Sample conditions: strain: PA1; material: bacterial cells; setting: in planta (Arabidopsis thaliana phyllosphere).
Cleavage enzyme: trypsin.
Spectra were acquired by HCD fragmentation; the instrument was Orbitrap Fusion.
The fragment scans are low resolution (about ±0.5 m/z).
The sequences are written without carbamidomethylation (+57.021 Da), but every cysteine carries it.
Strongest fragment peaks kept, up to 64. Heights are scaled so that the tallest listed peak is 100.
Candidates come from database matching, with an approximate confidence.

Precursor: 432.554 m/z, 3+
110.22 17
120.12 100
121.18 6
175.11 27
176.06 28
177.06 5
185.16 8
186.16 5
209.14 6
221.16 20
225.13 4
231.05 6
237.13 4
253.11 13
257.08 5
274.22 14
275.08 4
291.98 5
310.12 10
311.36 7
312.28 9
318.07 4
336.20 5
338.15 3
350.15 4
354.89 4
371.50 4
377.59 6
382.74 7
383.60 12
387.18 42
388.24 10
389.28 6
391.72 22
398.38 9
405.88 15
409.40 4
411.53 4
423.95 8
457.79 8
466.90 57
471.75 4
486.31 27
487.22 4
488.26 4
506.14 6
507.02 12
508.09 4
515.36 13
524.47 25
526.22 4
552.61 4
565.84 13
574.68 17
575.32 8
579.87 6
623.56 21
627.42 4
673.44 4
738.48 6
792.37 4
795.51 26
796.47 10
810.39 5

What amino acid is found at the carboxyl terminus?
R (arginine).

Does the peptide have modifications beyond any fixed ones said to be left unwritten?
The answer is no.

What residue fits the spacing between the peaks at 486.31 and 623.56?
Difference 137.25, in line with histidine (H) (residue mass 137.06).

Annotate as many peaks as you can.
110.22 -> imm(H), 120.12 -> imm(F), 175.11 -> y1, 221.16 -> a2, 274.22 -> y2, 312.28 -> y5(2+), 336.20 -> a3, 383.60 -> y10(3+), 387.18 -> y3, 388.24 -> y3 13C, 398.38 -> y7(2+), 405.88 -> b7(2+), 466.90 -> y8(2+), 486.31 -> y4, 487.22 -> y4 13C, 515.36 -> y9-H2O(2+), 524.47 -> y9(2+), 565.84 -> y10-H2O(2+), 574.68 -> y10(2+), 623.56 -> y5, 738.48 -> y6, 795.51 -> y7, 796.47 -> y7 13C, 810.39 -> b7

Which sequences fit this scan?
1. FTDHGDHVIVR | confident